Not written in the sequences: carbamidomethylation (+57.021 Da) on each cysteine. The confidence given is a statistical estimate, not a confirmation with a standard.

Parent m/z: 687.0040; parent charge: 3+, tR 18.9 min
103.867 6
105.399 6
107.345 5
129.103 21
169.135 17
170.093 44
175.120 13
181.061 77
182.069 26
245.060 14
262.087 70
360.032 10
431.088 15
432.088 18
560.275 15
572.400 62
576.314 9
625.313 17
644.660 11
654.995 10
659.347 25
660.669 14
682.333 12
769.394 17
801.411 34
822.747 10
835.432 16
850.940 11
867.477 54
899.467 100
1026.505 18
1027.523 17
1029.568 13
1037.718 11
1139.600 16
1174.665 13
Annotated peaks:
625.313  y5
682.333  y6 +G
1026.505  y9 +KES
1139.600  y10 +I
801.411  y14^2
850.940  y15^2 +V
899.467  y16^2 +P
262.087  b2 +NM(+15.99)
129.103  y1-H2O
1174.665  y11-CH4SO
245.060  b2-NH3
560.275  int. PVSFE
Peptide call: NM(+15.99)PVSFEVIKESGPPHM(+15.99)K
Estimated probability: 90%
Mods: oxidation on M2 and oxidation on M17 | Error: -0.6 ppm | Intensity explained: 40% | Bonds covered: 7 of 17 | Taxon: Homo sapiens | Stretches of unproven order: N1-M2, S5-V8, K10-S12, P14-K18

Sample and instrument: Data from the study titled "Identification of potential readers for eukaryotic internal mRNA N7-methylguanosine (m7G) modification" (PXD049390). The material is from Homo sapiens. Sample conditions: strain: HepG2; material: cell lysate; extract: biotinylated RNA probe streptavidin pull-down; fraction: gel band 05. Proteins were digested with trypsin. Instrument: Orbitrap Fusion Lumos.